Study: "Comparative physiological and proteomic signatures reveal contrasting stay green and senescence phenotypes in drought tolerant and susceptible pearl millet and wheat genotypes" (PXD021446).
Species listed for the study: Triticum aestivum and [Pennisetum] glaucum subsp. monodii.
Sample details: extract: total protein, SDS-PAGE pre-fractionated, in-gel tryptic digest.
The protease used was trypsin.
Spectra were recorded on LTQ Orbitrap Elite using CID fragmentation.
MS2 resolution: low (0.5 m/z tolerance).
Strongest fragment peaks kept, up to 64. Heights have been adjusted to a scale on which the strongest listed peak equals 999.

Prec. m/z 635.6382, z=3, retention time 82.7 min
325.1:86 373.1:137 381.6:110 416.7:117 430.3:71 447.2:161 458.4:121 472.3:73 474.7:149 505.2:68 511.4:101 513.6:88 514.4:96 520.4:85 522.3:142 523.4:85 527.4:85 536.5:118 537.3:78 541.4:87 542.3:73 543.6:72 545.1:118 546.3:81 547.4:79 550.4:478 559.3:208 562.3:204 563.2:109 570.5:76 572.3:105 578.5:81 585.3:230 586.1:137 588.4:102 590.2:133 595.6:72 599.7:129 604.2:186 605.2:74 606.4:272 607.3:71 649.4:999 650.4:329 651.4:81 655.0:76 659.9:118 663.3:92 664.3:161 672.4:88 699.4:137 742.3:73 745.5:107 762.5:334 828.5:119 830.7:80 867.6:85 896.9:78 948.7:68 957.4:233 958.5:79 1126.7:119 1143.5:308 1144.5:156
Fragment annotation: y3+ +K(carb)TR 447.2; y4+ +D 562.3; y5+ +S 649.4; y6+ +I 762.5; y7+ +W 948.7; y7++ 474.7; y14++ 896.9; b4+ 472.3; b5+ +I 585.3; b6+ +N 699.4; b7+ +E 828.5; b8+ +E 957.4; b9+ +W 1143.5; b9++ 572.3; b11++ +IS 672.4; y3-NH3+ 430.3; b11-H2O++ 663.3; y5+ isotope 650.4; b8+ isotope 958.5; b9+ isotope 1144.5
Best candidate: LNEDINEEWISDK(carb)TR
Estimated probability: 90%
Calculated mass: 1903.8912 Da
Mass error: +0.8 ppm
Explained intensity: 44%
Bond coverage: 10 of 14
Observed mass: 1903.893 Da
Order not fixed by the main ion series: N2-D4, K13-R15